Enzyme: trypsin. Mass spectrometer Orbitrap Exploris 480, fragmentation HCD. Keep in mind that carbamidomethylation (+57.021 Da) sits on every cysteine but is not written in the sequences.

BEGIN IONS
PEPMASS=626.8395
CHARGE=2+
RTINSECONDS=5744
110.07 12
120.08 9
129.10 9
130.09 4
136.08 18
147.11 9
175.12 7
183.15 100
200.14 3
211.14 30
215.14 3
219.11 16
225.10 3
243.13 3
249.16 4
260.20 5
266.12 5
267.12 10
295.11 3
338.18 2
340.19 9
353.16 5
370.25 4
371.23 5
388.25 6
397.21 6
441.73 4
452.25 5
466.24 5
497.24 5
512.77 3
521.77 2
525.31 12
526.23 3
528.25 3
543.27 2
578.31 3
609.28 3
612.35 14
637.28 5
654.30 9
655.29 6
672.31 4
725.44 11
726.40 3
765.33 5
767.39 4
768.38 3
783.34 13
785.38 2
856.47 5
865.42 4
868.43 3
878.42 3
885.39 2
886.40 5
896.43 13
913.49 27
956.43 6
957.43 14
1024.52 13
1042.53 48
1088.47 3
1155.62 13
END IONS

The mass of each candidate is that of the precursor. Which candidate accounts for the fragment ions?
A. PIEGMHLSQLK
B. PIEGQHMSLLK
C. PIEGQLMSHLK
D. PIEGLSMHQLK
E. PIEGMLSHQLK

E = PIEGMLSHQLK. Tally of matched b and y ions: 16 for A, 12 for B, 12 for C, 15 for D and 18 for E.

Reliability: 99%
Assigned peaks:
110.07  imm. H
129.10  y1-H2O
130.09  y1-NH3
147.11  y1
183.15  a2
211.14  b2
215.14  int. IE-CO
225.10  int. SH
243.13  int. IE
260.20  y2
266.12  int. HQ
338.18  int. LSH
340.19  b3
353.16  int. SHQ
370.25  y3-H2O
371.23  y3-NH3
388.25  y3
397.21  b4
466.24  int. LSHQ
497.24  b9++
512.77  y9-H2O++
521.77  y9++
525.31  y4
528.25  b5
578.31  y10++
612.35  y5
725.44  y6
856.47  y7
865.42  b8
913.49  y8
1024.52  y9-H2O
1042.53  y9
1155.62  y10